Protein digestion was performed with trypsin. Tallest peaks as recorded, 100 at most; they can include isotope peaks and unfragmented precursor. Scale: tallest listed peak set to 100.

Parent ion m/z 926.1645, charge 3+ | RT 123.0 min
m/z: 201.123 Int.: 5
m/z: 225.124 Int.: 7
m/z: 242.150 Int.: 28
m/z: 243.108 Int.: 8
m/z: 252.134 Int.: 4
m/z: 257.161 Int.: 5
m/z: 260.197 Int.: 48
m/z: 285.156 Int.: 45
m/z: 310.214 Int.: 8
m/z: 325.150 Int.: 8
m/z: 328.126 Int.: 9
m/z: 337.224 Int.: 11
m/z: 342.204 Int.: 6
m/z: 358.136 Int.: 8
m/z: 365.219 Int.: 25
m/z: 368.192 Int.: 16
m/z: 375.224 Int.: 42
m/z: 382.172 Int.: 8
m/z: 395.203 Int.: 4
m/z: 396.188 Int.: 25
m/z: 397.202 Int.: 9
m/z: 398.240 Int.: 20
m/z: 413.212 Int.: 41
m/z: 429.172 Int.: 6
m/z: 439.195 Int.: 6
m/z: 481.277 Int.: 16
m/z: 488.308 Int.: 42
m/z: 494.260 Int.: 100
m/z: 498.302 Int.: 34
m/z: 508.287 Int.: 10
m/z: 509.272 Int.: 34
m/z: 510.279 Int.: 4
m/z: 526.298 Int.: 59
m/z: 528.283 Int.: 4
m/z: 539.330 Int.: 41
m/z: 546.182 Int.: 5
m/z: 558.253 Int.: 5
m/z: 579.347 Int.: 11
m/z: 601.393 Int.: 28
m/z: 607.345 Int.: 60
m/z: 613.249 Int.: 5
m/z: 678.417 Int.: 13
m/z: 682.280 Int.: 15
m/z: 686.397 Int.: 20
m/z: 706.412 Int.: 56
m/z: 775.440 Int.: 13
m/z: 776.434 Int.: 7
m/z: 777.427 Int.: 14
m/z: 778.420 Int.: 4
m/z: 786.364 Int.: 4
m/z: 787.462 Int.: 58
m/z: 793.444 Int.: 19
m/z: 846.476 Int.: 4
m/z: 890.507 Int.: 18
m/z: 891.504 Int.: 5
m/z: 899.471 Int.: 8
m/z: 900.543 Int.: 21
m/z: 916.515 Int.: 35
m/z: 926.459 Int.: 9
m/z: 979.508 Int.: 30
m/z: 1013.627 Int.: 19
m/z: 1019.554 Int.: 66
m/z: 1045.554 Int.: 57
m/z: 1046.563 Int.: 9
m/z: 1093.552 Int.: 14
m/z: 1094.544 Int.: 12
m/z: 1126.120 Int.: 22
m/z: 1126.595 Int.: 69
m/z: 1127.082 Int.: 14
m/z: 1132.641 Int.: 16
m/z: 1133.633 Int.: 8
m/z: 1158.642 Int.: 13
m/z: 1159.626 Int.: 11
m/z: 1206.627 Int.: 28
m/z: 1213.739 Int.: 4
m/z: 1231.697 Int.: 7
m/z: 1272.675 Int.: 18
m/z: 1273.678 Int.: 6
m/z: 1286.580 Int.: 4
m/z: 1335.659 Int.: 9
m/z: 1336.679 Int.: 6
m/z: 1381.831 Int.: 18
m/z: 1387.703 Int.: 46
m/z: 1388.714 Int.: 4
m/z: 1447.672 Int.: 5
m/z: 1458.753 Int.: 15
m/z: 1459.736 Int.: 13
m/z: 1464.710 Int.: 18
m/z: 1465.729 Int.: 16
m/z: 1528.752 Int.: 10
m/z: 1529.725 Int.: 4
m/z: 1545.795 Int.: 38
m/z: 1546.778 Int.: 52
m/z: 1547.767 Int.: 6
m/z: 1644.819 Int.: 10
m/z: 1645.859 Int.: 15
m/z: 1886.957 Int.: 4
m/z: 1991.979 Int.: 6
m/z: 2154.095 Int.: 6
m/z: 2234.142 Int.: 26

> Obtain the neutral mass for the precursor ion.
(m/z − 1.00728) × 3 = 2775.472 Da.

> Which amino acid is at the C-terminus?
Lysine, i.e. K.

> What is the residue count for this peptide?
Number of residues: 25.

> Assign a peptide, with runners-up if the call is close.
#1 IQNGLPPGIELVSADNLEEWLLDIK (99%)

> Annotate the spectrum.
mz,ion
260.197,y2
375.224,y3
488.308,y4
601.393,y5
787.462,y6
916.515,y7
1045.554,y8
1158.642,y9
1272.675,y10
1387.703,y11
1458.753,y12
1545.795,y13
1644.819,y14
1886.957,y16
2154.095,y19
242.150,b2
413.212,b4
526.298,b5
777.427,b8
890.507,b9
1019.554,b10
1132.641,b11
1231.697,b12
899.471,y7-NH3
1528.752,y13-NH3
2234.142,y20-NH3
225.124,b2-NH3
395.203,b4-H2O
396.188,b4-NH3
508.287,b5-H2O
509.272,b5-NH3
498.302,a5
243.108,internal QN
252.134,internal PPG
285.156,internal NGL
342.204,internal ELV
365.219,internal GLPP
494.260,internal PPGIE
528.283,internal WLLD
558.253,internal LEEW
607.345,internal PPGIEL
510.279,b5-NH3 M+1
891.504,b9 M+1
1046.563,y8 M+1
1273.678,y10 M+1
1388.714,y11 M+1